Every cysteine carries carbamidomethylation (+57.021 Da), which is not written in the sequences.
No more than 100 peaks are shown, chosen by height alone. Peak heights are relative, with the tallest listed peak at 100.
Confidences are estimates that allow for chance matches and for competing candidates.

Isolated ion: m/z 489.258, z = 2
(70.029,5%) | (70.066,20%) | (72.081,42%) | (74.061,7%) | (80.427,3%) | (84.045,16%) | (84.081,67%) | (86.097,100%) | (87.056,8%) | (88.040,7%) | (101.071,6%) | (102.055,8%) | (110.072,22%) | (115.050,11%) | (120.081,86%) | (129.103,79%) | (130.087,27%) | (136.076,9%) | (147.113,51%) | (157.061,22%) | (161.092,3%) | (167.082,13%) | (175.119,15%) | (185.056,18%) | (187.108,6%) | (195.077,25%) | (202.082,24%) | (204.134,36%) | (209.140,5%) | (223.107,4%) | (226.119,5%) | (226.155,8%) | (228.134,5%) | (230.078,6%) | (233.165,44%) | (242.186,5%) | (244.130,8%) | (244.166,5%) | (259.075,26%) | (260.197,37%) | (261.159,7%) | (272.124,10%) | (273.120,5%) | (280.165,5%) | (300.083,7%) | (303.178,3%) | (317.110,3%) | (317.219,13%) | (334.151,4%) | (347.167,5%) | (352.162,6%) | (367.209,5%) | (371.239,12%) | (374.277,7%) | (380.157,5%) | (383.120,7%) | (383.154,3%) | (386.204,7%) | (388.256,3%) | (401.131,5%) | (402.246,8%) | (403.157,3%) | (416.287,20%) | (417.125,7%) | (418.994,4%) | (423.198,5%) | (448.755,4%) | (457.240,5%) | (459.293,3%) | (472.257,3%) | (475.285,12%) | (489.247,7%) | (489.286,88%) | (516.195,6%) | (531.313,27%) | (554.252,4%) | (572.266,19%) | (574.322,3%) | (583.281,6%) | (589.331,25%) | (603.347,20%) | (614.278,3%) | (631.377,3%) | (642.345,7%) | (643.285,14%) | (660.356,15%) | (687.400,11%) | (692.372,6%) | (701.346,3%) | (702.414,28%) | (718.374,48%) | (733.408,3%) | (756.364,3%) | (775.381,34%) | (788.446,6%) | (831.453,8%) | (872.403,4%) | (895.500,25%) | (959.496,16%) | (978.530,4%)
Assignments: 86.097 [L/I immonium], 129.103 [y1-H2O], 84.081 [K-NH3 immonium], 147.113 [y1], 204.134 [y2], 702.414 [y7], 130.087 [y1-NH3], 259.075 [b2-NH3], 589.331 [y6], 84.045 [Q-NH3 immonium], 643.285 [b6-H2O], 317.219 [y3], 475.285 [y5], 87.056 [N immonium], 386.204 [internal INSA], 187.108 [y2-NH3], 101.071 [a1], 273.120 [internal NSA], 388.256 [y4], 756.364 [b7-H2O]
Peptide matches:
- QM(ox)INSALGK - very strong
Mods: oxidation on M2
Formula: C40H72N12O14S
Monoisotopic mass: 976.5012 Da
Intensity explained: 35%
Cleavages seen: 7 of 8
Observed mass: 976.501 Da
Stretches of unproven order: Q1-M2

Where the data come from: Sample details: organism: Treponema phagedenis; material: cell pellet. Protease used: trypsin. The data come from Q Exactive.